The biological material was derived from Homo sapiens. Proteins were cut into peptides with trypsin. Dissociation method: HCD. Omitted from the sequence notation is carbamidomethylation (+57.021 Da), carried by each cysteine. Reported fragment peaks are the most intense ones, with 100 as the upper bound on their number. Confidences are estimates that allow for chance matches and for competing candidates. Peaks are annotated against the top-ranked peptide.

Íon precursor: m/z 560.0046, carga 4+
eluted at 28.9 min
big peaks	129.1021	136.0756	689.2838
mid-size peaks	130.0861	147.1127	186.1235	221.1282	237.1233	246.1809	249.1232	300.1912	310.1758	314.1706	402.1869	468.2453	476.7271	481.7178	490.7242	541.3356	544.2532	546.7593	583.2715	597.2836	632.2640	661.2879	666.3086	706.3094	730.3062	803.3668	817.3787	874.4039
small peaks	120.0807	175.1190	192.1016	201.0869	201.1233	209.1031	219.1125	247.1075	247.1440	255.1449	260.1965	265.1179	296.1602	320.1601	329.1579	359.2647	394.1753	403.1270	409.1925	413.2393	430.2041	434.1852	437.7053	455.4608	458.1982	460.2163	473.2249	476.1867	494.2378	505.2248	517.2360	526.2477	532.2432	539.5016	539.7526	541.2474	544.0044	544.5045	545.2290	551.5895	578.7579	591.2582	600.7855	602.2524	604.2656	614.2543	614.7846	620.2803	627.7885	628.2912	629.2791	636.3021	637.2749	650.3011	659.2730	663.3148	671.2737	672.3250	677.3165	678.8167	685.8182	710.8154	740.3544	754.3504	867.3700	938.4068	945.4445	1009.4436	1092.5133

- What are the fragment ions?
  * 120.0807 = immonium F
* 129.1021 = y1-H2O+
* 130.0861 = y1-NH3+
* 136.0756 = immonium Y
* 147.1127 = y1+
* 186.1235 = int GK
* 209.1031 = int AH
* 219.1125 = int FA
* 221.1282 = int TF-CO
* 237.1233 = int YT-CO
* 247.1075 = int YT-H2O
* 249.1232 = int TF
* 265.1179 = int YT
* 310.1758 = y2+
* 320.1601 = int TFA
* 329.1579 = b3+
* 402.1869 = y7-CH4SO++
* 409.1925 = b8++
* 430.2041 = a4+
* 434.1852 = y7++
* 458.1982 = b4+
* 460.2163 = int RESS
* 468.2453 = y4+
* 473.2249 = y9-CH4SO++
* 481.7178 = b9-H2O++
* 490.7242 = b9++
* 505.2248 = y9++
* 517.2360 = a5+
* 532.2432 = b10-H2O++
* 541.2474 = b10++
* 544.0044 = parent-CH4SO++++
* 544.2532 = parent-CH4SO++++ isotope
* 544.5045 = parent-CH4SO++++ 2nd isotope
* 545.2290 = b5+
* 546.7593 = y10-CH4SO++
* 578.7579 = y10++
* 583.2715 = y5+
* 597.2836 = y11-CH4SO++
* 604.2656 = a6+
* 614.2543 = b6-H2O+
* 614.7846 = b11++
* 620.2803 = y11-H2O++
* 629.2791 = y11++
* 632.2640 = b6+
* 650.3011 = b12++
* 661.2879 = a7+
* 666.3086 = y6-CH4SO+
* 671.2737 = b7-H2O+
* 678.8167 = y12-CH4SO++
* 685.8182 = b13++
* 689.2838 = b7+
* 710.8154 = y12++
* 730.3062 = y6+
* 754.3504 = b14++
* 803.3668 = y14++
* 817.3787 = b8+
* 867.3700 = y7+
* 874.4039 = y8-CH4SO+
* 938.4068 = y8+
* 945.4445 = y9-CH4SO+
* 1009.4436 = y9+
* 1092.5133 = y10-CH4SO+

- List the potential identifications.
  - GDRESSGKYTFAAHM(+15.99)DGTYK, 99%

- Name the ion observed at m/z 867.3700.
  That peak, m/z 867.3700, is y7+: the last 7 residues (HMDGTYK), charge 1+.

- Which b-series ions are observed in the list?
  b3, b4, b5, b6, b7, b8, b9, b10, b11, b12, b13 and b14.

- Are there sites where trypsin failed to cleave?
  2, C-terminal to R3 and K8.